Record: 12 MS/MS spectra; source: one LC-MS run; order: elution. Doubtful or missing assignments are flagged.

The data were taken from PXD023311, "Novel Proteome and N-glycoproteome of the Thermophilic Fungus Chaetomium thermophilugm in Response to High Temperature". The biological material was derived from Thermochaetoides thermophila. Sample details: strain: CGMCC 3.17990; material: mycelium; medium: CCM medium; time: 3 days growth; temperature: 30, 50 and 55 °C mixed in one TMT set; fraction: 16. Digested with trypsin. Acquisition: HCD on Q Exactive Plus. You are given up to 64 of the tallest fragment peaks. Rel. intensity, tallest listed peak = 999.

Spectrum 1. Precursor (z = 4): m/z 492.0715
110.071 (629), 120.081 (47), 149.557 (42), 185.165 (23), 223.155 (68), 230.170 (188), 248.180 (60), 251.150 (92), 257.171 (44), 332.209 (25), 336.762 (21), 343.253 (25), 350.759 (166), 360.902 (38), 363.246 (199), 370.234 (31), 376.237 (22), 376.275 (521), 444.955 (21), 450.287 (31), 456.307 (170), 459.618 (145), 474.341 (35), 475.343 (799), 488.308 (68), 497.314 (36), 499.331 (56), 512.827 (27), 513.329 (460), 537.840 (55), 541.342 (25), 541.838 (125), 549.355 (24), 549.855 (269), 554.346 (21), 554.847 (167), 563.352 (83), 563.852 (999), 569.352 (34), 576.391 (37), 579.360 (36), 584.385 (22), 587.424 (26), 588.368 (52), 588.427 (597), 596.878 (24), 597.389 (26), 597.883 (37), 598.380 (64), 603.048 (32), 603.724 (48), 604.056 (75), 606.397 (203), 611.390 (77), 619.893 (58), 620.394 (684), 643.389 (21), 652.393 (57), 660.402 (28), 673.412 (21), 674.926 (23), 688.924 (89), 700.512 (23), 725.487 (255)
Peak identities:
m/z 376.275: y1
m/z 475.343: y2
m/z 588.427: y3
m/z 725.487: y4
m/z 363.246: y4++
m/z 541.342: y10+++
m/z 343.253: b1
m/z 700.512: b2
m/z 350.759: b2++
m/z 456.307: b4++
m/z 513.329: b5++
m/z 563.852: b6++
m/z 620.394: b7++
m/z 688.924: b8++
m/z 459.618: b8+++
m/z 497.314: b9+++
m/z 554.847: b6-H2O++
m/z 611.390: b7-H2O++
m/z 223.155: int(IH-CO)
m/z 251.150: int(IH)
m/z 110.071: Imm-H
m/z 230.170: cleaved tag
Assignment: [TMT6plex]-IK[TMT6plex]PNNTIHLVK[TMT6plex] as its M+1 isotope
Confidence: 99%
Formula: C82[13C]12H161N20[15N]3O21 | Protein: Ubiquitin-like protein (CTHT_0058630, G0SCW7) | Species: Chaetomium thermophilum

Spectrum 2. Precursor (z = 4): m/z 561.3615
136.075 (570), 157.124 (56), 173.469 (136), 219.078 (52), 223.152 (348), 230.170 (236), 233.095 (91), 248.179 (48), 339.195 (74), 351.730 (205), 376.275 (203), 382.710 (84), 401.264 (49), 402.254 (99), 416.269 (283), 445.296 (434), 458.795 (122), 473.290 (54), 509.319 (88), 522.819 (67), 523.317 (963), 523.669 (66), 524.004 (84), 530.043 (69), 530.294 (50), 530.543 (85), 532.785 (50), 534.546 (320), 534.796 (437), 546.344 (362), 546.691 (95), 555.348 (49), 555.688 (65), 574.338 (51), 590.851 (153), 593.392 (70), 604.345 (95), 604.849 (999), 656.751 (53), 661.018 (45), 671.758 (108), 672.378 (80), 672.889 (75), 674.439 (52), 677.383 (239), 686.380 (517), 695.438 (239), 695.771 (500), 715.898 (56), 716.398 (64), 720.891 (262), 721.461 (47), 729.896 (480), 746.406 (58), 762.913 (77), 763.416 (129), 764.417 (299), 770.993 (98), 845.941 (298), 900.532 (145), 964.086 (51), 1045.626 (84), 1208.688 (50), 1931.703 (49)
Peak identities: none
Assignment: not identified

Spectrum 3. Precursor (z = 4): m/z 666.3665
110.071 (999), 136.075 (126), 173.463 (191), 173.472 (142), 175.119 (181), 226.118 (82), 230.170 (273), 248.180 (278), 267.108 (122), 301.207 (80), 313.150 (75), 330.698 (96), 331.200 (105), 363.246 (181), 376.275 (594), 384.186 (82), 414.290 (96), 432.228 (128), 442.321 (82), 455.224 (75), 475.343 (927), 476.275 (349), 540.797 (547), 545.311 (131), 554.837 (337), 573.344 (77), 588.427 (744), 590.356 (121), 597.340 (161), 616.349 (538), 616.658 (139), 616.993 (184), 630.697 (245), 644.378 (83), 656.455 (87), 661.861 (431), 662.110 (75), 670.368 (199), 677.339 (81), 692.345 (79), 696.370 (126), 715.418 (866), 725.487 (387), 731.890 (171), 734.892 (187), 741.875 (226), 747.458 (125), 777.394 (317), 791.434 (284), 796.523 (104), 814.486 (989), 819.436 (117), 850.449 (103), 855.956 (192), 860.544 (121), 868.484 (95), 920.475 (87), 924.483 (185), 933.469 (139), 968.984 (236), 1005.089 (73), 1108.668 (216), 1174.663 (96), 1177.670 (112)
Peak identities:
m/z 376.275: y1
m/z 475.343: y2
m/z 588.427: y3
m/z 725.487: y4
m/z 363.246: y4++
m/z 796.523: y5
m/z 1108.668: y8
m/z 554.837: y8++
m/z 590.356: y9++
m/z 670.368: y10++
m/z 734.892: y11++
m/z 791.434: y12++
m/z 855.956: y13++
m/z 924.483: y14++
m/z 616.658: y14+++
m/z 432.228: b2
m/z 545.311: b3
m/z 616.349: b4
m/z 715.418: b5
m/z 814.486: b6
m/z 476.275: b7++
m/z 540.797: b8++
m/z 597.340: b9++
m/z 661.861: b10++
m/z 741.875: b11++
m/z 777.394: b12++
m/z 933.469: b15++
m/z 968.984: b16++
m/z 267.108: int(HE)
m/z 313.150: int(PTN)
m/z 384.186: int(APTN)
m/z 110.071: Imm-H
m/z 230.170: cleaved tag
m/z 616.993: y14+++ isotope
Assignment: [TMT6plex]-SDIAVVHELEC[Carbamidomethyl]APTNAHLVK[TMT6plex] as its M+1 isotope
Confidence: 99%
Formula: C111[13C]8H195N29[15N]2O35S | Protein: Ubiquitin carboxyl-terminal hydrolase-like protein (CTHT_0026420, G0S6J3) | Species: Chaetomium thermophilum

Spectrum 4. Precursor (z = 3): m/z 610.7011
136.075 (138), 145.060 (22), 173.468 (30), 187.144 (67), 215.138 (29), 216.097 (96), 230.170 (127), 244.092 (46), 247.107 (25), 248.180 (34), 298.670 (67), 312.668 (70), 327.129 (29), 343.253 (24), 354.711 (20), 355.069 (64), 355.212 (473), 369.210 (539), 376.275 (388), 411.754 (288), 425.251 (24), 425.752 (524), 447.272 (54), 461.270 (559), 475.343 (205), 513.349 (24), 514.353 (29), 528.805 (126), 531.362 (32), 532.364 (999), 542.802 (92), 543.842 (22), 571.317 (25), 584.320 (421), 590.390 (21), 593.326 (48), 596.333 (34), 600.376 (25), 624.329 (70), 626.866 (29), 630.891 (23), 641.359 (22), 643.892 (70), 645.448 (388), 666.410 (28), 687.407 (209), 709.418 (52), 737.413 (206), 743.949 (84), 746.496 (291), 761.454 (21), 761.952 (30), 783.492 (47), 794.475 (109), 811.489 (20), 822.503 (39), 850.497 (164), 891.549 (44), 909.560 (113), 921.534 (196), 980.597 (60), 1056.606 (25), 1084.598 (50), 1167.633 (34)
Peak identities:
m/z 376.275: y1
m/z 475.343: y2
m/z 532.364: y3
m/z 645.448: y4
m/z 746.496: y5
m/z 909.560: y6
m/z 980.597: y7
m/z 624.329: b3
m/z 312.668: b3++
m/z 737.413: b4
m/z 369.210: b4++
m/z 850.497: b5
m/z 425.752: b5++
m/z 921.534: b6
m/z 461.270: b6++
m/z 1084.598: b7
m/z 542.802: b7++
m/z 593.326: b8++
m/z 514.353: y3-H2O
m/z 891.549: y6-H2O
m/z 630.891: y10-NH3++
m/z 1167.633: b8-H2O
m/z 584.320: b8-H2O++
m/z 596.333: a3
m/z 709.418: a4
m/z 822.503: a5
m/z 1056.606: a7
m/z 187.144: int(TL-CO)
m/z 215.138: int(TL)
m/z 136.075: Imm-Y
m/z 230.170: cleaved tag
Assignment: [TMT6plex]-EH[Carbamidomethyl]ALLAYTLGVK[TMT6plex]
Confidence: 60%
Alternatives: [TMT6plex]-E[Carbamidomethyl]HALLAYTLGVK[TMT6plex], probability 15%

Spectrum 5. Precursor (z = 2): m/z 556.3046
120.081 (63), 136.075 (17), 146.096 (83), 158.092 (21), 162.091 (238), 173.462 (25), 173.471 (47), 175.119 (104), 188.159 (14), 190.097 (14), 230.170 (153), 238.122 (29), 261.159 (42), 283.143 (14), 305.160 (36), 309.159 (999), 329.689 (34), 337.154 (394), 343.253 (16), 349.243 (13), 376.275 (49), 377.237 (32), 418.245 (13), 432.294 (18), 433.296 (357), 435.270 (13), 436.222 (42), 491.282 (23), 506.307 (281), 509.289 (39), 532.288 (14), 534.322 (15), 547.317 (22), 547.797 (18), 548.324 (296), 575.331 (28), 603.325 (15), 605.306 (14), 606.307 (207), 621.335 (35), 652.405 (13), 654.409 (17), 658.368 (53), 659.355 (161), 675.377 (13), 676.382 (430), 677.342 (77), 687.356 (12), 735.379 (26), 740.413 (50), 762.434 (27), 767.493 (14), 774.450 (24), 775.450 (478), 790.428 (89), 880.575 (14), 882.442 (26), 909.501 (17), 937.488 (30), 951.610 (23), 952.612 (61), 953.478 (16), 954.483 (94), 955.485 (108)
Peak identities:
m/z 175.119: y1
m/z 435.270: y3
m/z 506.307: y4
m/z 621.335: y5
m/z 735.379: y6
m/z 377.237: b1
m/z 491.282: b2
m/z 606.307: b3
m/z 677.342: b4
m/z 790.428: b5
m/z 937.488: b6
m/z 158.092: y1-NH3
m/z 305.160: y2-NH3
m/z 418.245: y3-NH3
m/z 349.243: a1
m/z 762.434: a5
m/z 909.501: a6
m/z 547.797: precursor-NH3++
m/z 120.081: Imm-F
m/z 230.170: cleaved tag
Assignment: [TMT6plex]-FNN[Deamidated]ALFR
Confidence: 99%
Formula: C49[13C]4H79N12[15N]O13 | Protein: homogentisate 1,2-dioxygenase (CTHT_0044520, G0S946) | Species: Chaetomium thermophilum

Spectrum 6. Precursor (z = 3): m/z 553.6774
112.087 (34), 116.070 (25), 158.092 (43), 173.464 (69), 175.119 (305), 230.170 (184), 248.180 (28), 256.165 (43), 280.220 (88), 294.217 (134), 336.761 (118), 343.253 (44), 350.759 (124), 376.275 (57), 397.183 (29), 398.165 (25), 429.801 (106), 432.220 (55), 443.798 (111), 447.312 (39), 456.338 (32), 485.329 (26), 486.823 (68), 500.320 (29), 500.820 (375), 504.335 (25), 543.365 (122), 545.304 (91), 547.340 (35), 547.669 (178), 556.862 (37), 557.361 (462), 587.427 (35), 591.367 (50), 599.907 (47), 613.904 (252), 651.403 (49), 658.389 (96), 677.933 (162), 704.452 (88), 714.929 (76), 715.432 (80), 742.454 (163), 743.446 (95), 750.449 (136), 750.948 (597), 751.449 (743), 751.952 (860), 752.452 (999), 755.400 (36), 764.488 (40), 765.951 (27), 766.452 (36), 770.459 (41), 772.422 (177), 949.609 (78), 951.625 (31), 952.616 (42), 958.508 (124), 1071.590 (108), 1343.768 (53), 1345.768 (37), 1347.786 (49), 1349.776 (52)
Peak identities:
m/z 175.119: y1
m/z 432.220: y3
m/z 545.304: y4
m/z 658.389: y5
m/z 958.508: y7
m/z 1071.590: y8
m/z 587.427: b1
m/z 294.217: b1++
m/z 350.759: b2++
m/z 443.798: b3++
m/z 500.820: b4++
m/z 557.361: b5++
m/z 613.904: b6++
m/z 677.933: b7++
m/z 742.454: b8++
m/z 158.092: y1-NH3
m/z 755.400: y6-NH3
m/z 547.340: precursor-H2O+++
m/z 547.669: precursor-NH3+++
m/z 112.087: Imm-R-NH3
m/z 230.170: cleaved tag
Assignment: [TMT6plex]-K[TMT6plex]LWNLIQER as its M+1 isotope
Confidence: 99%
Formula: C71[13C]8H130N18[15N]2O18 | Protein: Isocitrate lyase (CTHT_0010800, G0S0P9) | Species: Chaetomium thermophilum

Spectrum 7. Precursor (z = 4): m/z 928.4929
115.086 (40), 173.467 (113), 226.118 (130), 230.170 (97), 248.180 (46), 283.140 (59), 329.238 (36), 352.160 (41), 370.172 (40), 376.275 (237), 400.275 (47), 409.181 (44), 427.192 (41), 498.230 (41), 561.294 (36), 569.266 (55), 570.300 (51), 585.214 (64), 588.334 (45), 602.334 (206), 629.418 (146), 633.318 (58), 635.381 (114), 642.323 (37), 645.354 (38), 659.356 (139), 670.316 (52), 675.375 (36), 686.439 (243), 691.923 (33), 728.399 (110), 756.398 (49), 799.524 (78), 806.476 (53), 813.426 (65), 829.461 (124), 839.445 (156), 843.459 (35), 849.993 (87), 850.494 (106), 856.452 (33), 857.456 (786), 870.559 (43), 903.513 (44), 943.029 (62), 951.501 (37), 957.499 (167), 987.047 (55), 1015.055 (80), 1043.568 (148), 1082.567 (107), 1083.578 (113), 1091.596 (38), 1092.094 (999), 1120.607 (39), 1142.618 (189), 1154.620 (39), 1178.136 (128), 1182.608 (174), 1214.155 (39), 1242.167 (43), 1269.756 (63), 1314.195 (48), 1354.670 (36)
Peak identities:
m/z 376.275: y1
m/z 903.513: y6
m/z 1269.756: y9
m/z 635.381: y9++
m/z 691.923: y10++
m/z 849.993: y13++
m/z 943.029: y14++
m/z 1015.055: y16++
m/z 1043.568: y17++
m/z 1092.094: y18++
m/z 728.399: y18+++
m/z 1142.618: y19++
m/z 1178.136: y20++
m/z 1242.167: y22++
m/z 1314.195: y24++
m/z 951.501: y26+++
m/z 329.238: b1
m/z 400.275: b2
m/z 602.334: b4
m/z 659.356: b5
m/z 857.456: b7
m/z 1082.567: b9
m/z 1354.670: b13
m/z 1083.578: y18-NH3++
m/z 839.445: b7-H2O
m/z 829.461: a7
m/z 226.118: int(PQ)
m/z 283.140: int(PQG)
m/z 370.172: int(PQGS)
m/z 427.192: int(PQGSG)
m/z 498.230: int(PQGSGA)
m/z 230.170: cleaved tag
m/z 850.494: y13++ isotope
Assignment: [TMT6plex]-VASDGPTPQGSGAATPGGSWSTQIPIRPALMDK[TMT6plex] as its M+2 isotope
Confidence: 99%
Formula: C156[13C]8H264N42[15N]2O51S | Protein: J domain-containing protein (CTHT_0047810, G0SAU4) | Species: Chaetomium thermophilum

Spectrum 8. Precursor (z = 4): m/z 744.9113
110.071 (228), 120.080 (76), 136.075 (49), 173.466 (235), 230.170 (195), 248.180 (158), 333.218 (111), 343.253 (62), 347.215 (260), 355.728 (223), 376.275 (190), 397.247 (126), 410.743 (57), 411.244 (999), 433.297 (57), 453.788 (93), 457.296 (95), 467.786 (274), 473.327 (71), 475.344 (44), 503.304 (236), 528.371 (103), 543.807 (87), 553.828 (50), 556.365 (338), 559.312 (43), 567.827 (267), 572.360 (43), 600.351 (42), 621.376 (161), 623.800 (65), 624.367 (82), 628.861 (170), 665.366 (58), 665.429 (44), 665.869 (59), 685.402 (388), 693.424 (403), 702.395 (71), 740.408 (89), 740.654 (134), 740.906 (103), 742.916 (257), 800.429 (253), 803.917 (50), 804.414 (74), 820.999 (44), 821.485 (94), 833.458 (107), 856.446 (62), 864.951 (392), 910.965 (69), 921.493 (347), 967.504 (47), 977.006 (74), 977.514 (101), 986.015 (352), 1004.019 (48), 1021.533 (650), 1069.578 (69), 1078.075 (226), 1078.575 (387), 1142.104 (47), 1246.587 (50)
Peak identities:
m/z 376.275: y1
m/z 621.376: y4
m/z 833.458: y6
m/z 543.807: y8++
m/z 600.351: y9++
m/z 628.861: y10++
m/z 685.402: y11++
m/z 742.916: y12++
m/z 800.429: y13++
m/z 864.951: y14++
m/z 921.493: y15++
m/z 986.015: y16++
m/z 1021.533: y17++
m/z 1078.075: y18++
m/z 1142.104: y19++
m/z 343.253: b1
m/z 457.296: b2
m/z 556.365: b3
m/z 693.424: b4
m/z 347.215: b4++
m/z 821.485: b5
m/z 411.244: b5++
m/z 467.786: b6++
m/z 503.304: b7++
m/z 567.827: b8++
m/z 624.367: b9++
m/z 803.917: b12++
m/z 1069.578: y8-NH3
m/z 856.446: y14-NH3++
m/z 977.006: y16-H2O++
m/z 559.312: b8-NH3++
m/z 528.371: a3
m/z 665.429: a4
m/z 740.408: precursor-NH3++++
m/z 110.071: Imm-H
m/z 230.170: cleaved tag
m/z 740.654: precursor-NH3++++ isotope
m/z 740.906: precursor-NH3++++ 2nd isotope
m/z 804.414: b12++ isotope
m/z 977.514: y16-H2O++ isotope
m/z 1078.575: y18++ isotope
Assignment: [TMT6plex]-LNVHQIAELEN[Deamidated]DIGLPRPDSSAK[TMT6plex] as its M+1 isotope
Confidence: 90%
Formula: C124[13C]8H217N33[15N]2O42 | Protein: Alanine--tRNA ligase (ALA1, G0SF58) | Species: Chaetomium thermophilum

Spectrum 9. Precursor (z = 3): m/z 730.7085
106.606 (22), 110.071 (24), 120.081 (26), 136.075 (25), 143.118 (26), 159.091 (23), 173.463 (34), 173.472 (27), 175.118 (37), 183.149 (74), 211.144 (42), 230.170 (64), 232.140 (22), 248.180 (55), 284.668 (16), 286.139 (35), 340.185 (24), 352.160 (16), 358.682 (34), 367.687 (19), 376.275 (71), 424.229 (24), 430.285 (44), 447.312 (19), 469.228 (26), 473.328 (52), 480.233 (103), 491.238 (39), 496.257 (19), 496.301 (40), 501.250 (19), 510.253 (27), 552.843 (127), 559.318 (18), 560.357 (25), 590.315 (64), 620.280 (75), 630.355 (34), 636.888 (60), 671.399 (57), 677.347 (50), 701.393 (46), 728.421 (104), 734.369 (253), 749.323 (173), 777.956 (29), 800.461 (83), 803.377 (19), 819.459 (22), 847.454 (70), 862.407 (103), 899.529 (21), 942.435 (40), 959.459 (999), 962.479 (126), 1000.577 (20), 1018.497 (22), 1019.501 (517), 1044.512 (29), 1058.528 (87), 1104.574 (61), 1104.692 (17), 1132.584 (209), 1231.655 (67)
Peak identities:
m/z 175.118: y1
m/z 232.140: y2
m/z 491.238: y4
m/z 620.280: y5
m/z 749.323: y6
m/z 862.407: y7
m/z 959.459: y8
m/z 480.233: y8++
m/z 1058.528: y9
m/z 430.285: b2
m/z 590.315: b3
m/z 677.347: b4
m/z 734.369: b5
m/z 847.454: b6
m/z 962.479: b7
m/z 1019.501: b8
m/z 1132.584: b9
m/z 1231.655: b10
m/z 942.435: y8-NH3
m/z 819.459: a6
m/z 183.149: int(PL-CO)
m/z 211.144: int(PL)
m/z 286.139: int(GLN[Deamidated])
m/z 340.185: int(PLE)
m/z 469.228: int(PLEE)
m/z 230.170: cleaved tag
Assignment: [TMT6plex]-TVC[Carbamidomethyl]SGLN[Deamidated]GLVPLEEMQGR
Confidence: 99%
Formula: C89[13C]4H157N24[15N]O31S2 | Protein: Putative tRNA-binding protein (CTHT_0035530, G0S6Y9) | Species: Chaetomium thermophilum

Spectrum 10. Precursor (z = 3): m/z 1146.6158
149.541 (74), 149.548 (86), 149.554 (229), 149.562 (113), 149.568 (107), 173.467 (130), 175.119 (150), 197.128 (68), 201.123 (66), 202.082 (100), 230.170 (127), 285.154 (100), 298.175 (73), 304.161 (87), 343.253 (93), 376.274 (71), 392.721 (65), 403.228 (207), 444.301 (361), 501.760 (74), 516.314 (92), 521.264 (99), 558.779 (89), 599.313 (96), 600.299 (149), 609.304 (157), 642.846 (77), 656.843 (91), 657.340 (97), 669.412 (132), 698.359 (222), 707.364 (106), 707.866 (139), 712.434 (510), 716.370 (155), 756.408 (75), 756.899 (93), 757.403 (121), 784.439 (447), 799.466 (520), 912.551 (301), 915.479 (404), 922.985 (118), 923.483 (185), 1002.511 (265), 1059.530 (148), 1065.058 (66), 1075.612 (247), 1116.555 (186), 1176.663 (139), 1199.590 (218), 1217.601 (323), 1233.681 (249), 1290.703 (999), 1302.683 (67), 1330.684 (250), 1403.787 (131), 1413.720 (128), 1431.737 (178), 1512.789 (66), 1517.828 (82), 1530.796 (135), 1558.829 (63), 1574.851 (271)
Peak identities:
m/z 175.119: y1
m/z 304.161: y2
m/z 403.228: y3
m/z 516.314: y4
m/z 343.253: b1
m/z 444.301: b2
m/z 669.412: b4
m/z 784.439: b5
m/z 915.479: b6
m/z 1002.511: b7
m/z 1059.530: b8
m/z 1116.555: b9
m/z 1217.601: b10
m/z 1330.684: b11
m/z 1431.737: b12
m/z 1530.796: b13
m/z 1199.590: b10-H2O
m/z 1413.720: b12-H2O
m/z 1512.789: b13-H2O
m/z 1302.683: a11
m/z 202.082: int(SGG)
m/z 285.154: int(NIG)
m/z 230.170: cleaved tag
Assignment: [TMT6plex]-LTPQDMSGGTITVSNIGNIGGTYLSP[Oxidation]VIVER as its M+3 isotope
Confidence: 70%
Alternatives: [TMT6plex]-LTPQDM[Oxidation]SGGTITVSNIGNIGGTYLSPVIVER as its M+3 isotope, probability 20%
Protein: Dihydrolipoamide acetyltransferase component of pyruvate dehydrogenase complex (CTHT_0009610, G0S0D3) | Species: Chaetomium thermophilum

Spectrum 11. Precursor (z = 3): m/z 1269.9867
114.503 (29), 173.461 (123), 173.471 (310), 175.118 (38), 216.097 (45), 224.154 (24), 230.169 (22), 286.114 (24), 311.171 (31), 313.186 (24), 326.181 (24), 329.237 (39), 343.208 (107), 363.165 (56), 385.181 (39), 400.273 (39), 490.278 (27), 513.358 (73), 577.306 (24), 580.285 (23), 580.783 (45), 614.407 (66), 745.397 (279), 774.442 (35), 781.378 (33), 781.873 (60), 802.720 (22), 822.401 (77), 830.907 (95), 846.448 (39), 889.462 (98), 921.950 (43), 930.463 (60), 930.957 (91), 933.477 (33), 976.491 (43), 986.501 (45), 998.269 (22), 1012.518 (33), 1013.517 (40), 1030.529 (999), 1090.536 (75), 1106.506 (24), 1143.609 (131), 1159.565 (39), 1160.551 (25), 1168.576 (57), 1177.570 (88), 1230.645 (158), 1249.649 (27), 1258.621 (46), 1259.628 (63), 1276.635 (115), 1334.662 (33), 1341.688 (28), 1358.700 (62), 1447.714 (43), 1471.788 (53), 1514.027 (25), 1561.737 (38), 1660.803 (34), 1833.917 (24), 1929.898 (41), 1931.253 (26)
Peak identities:
m/z 175.118: y1
m/z 343.208: y3
m/z 490.278: y4
m/z 577.306: y5
m/z 745.397: y7
m/z 846.448: y8
m/z 933.477: y9
m/z 1030.529: y10
m/z 1143.609: y11
m/z 1230.645: y12
m/z 1358.700: y13
m/z 1471.788: y14
m/z 1833.917: y17
m/z 329.237: b1
m/z 400.273: b2
m/z 513.358: b3
m/z 614.407: b4
m/z 774.442: b5
m/z 889.462: b6
m/z 976.491: b7
m/z 1090.536: b8
m/z 1177.570: b9
m/z 1276.635: b10
m/z 1447.714: b12
m/z 1561.737: b13
m/z 1660.803: b14
m/z 326.181: y3-NH3
m/z 1012.518: y10-H2O
m/z 1013.517: y10-NH3
m/z 1341.688: y13-NH3
m/z 1159.565: b9-H2O
m/z 1160.551: b9-NH3
m/z 1258.621: b10-H2O
m/z 1259.628: b10-NH3
m/z 216.097: int(SQ)
m/z 286.114: int(GNN)
m/z 313.186: int(QAL)
m/z 363.165: int(SQF)
m/z 385.181: int(VGNN)
m/z 230.169: cleaved tag
Assignment: [TMT6plex]-VAITC[Carbamidomethyl]DSNSVGNNVQALSQFLQSLPSTPASFPAR as its M+2 isotope
Confidence: 98%
Formula: C162[13C]4H266N45[15N]O54S | Protein: Presequence protease, mitochondrial (CTHT_0066280, G0SGG8) | Species: Chaetomium thermophilum

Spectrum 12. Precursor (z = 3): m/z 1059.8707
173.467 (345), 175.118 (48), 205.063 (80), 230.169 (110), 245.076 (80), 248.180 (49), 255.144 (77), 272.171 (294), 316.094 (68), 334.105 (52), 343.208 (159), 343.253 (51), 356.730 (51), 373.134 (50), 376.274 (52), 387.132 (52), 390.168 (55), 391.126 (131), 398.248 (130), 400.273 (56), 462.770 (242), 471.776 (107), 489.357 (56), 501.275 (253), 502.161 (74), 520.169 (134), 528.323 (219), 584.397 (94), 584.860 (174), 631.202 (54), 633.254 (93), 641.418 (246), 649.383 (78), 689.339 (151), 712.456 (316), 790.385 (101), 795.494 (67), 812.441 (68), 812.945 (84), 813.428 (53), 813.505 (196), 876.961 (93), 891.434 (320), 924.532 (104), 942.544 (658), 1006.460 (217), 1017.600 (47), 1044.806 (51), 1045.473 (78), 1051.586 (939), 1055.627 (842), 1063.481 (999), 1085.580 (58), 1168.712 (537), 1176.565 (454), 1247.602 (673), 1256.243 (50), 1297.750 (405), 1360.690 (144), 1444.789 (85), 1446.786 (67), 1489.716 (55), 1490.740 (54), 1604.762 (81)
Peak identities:
m/z 175.118: y1
m/z 272.171: y2
m/z 343.208: y3
m/z 501.275: y5
m/z 689.339: y7
m/z 790.385: y8
m/z 891.434: y9
m/z 1006.460: y10
m/z 1063.481: y11
m/z 1176.565: y12
m/z 1247.602: y13
m/z 1360.690: y14
m/z 1489.716: y15
m/z 1604.762: y16
m/z 400.273: b2
m/z 641.418: b4
m/z 712.456: b5
m/z 813.505: b6
m/z 942.544: b7
m/z 1055.627: b8
m/z 1168.712: b9
m/z 1297.750: b10
m/z 1444.789: b11
m/z 255.144: y2-NH3
m/z 1045.473: y11-H2O
m/z 795.494: b6-H2O
m/z 924.532: b7-H2O
m/z 205.063: int(M[Oxidation]G)
m/z 245.076: int(DE)
m/z 316.094: int(EM[Oxidation]G-H2O)
m/z 334.105: int(EM[Oxidation]G)
m/z 373.134: int(GADE)
m/z 390.168: int(LEM[Oxidation])
m/z 391.126: int(M[Oxidation]GAD)
m/z 230.169: cleaved tag
Assignment: [TMT6plex]-VAQIATELLEM[Oxidation]GADEIALGDTTGMGTAPR as its M+1 isotope
Confidence: 99%
Formula: C131[13C]4H227N34[15N]O48S2 | Protein: hydroxymethylglutaryl-CoA lyase (CTHT_0015700, G0S221) | Species: Chaetomium thermophilum